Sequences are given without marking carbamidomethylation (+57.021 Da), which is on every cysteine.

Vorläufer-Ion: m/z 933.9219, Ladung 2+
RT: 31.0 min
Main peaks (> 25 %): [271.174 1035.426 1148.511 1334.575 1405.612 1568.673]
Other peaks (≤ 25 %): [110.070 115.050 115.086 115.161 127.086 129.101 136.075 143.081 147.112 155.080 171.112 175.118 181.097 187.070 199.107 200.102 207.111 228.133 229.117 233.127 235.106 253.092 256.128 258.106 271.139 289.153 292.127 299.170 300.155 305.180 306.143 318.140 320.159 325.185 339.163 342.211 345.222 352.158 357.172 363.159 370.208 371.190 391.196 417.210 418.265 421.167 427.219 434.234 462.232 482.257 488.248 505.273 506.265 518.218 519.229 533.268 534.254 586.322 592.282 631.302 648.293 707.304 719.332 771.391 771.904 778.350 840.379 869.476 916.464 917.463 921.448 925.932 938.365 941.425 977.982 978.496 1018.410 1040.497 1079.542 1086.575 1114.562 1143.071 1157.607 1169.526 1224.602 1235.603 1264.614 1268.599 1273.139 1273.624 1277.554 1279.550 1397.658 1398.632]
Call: AAGVYAGELPCADCSGIR 0.99
Modified residues: only the fixed ones; Formula: C77H123N23O27S2; Calculated mass: 1865.8400 Da; Precursor error: -5.8 ppm; Share of listed intensity explained: 65%; Cleavages seen: 13 of 17; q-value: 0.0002; Observed mass: 1865.829 Da; Stretches of unproven order: P10-C11, C14-S15, G16-I17
Peak assignments:
* 115.086 = a2
* 136.075 = imm Y
* 143.081 = b2
* 171.112 = internal GI
* 175.118 = y1
* 187.070 = internal GE
* 200.102 = b3
* 207.111 = internal YA-CO
* 228.133 = internal AGV
* 235.106 = internal YA
* 258.106 = internal AGE
* 271.174 = y2-NH3
* 292.127 = internal YAG
* 299.170 = b4
* 300.155 = internal GEL
* 320.159 = internal GVY
* 345.222 = y3
* 371.190 = internal AGEL
* 391.196 = internal AGVY
* 421.167 = internal YAGE
* 434.234 = a5
* 462.232 = b5
* 505.273 = a6
* 518.218 = y9^2
* 533.268 = b6
* 592.282 = y5
* 707.304 = y6
* 719.332 = b8
* 778.350 = y7
* 1018.410 = y9-NH3
* 1035.426 = y9
* 1148.511 = y10
* 1277.554 = y11
* 1334.575 = y12
* 1405.612 = y13
* 1568.673 = y14

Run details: Sample details: organism: human gut metagenome; material: feces (ex vivo cultured gut microbiota). The digest was prepared with trypsin. The spectra come from Orbitrap Exploris 480, and fragmentation was by HCD.